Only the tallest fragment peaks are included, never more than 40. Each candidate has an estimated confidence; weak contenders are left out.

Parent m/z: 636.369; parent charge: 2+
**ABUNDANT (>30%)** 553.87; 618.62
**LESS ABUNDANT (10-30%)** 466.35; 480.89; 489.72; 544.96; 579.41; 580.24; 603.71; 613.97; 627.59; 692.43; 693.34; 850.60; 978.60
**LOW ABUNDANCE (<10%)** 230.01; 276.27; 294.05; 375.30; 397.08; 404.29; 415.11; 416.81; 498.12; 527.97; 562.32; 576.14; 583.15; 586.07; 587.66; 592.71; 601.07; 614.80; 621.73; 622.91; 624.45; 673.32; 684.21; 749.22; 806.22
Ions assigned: 294.05 = y2 +QF, 580.24 = y5 +GTQ, 693.34 = y6 +L, 466.35 = b2 +[+229.1629]-HV, 579.41 = b3 +I, 692.43 = b4 +L, 850.60 = b6 +GT, 978.60 = b7 +Q, 489.72 = b7++, 553.87 = b8++ +Q, 544.96 = b8-H2O++, 562.32 = b3-NH3 or y5-H2O, 627.59 = prec-H2O++
Top candidate: [+229.1629]-HVILGTQQF [near certain, 99%]
Calculated mass: 1270.7237 Da | Share of listed intensity explained: 58% | Bond coverage: 6 of 8 | Measured neutral mass: 1270.723 Da | Cleavage: one end was not made by the enzyme

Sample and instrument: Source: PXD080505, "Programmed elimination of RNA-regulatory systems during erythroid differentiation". Organisms in this study: Homo sapiens and Mus musculus. Recorded for this sample: material: sorted blood reticulocytes; method: TMT multiplexed, SPS-MS3 with FAIMS; fraction: BPRP fraction 11. enzyme=trypsin. Fragmentation: CID. Fragment masses are of low resolution, good to about 0.5 m/z.